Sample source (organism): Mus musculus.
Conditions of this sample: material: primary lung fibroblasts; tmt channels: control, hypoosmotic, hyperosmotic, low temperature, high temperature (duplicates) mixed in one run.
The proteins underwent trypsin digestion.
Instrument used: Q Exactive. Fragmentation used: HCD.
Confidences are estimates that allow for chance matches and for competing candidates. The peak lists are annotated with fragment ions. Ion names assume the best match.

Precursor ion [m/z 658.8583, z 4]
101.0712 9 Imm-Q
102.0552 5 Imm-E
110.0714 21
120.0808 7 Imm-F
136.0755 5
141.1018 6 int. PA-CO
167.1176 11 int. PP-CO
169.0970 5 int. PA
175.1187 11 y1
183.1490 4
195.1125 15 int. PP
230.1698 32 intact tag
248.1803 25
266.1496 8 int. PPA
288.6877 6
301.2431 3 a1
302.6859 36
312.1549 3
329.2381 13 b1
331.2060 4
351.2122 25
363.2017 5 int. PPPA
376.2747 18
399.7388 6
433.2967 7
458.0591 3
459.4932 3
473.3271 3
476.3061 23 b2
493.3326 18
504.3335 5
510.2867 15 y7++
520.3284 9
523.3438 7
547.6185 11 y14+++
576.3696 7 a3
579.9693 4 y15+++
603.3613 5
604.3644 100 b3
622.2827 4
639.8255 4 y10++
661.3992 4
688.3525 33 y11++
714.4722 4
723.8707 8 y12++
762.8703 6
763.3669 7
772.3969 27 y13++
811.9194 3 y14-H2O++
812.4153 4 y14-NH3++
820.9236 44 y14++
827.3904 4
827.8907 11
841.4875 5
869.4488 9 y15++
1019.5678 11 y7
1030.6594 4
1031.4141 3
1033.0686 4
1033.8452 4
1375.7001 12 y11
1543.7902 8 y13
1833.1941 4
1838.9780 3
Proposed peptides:
  (+229.16)-VFQPPPPPPAPSGDGATEK(+229.16)ER (99%)
Modified residues: a TMT 6/10/11-plex tag on the N-terminus and a TMT 6/10/11-plex tag on K19; Theoretical neutral mass: 2631.4062 Da; Share of listed intensity explained: 62%; Bond coverage: 11 of 20; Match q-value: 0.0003; Protein: Neurabin-2 (Ppp1r9b, Q6R891); Location: 250-270; Precursor neutral mass: 2631.404 Da; Stretches of unproven order: S12-D14, G15-E20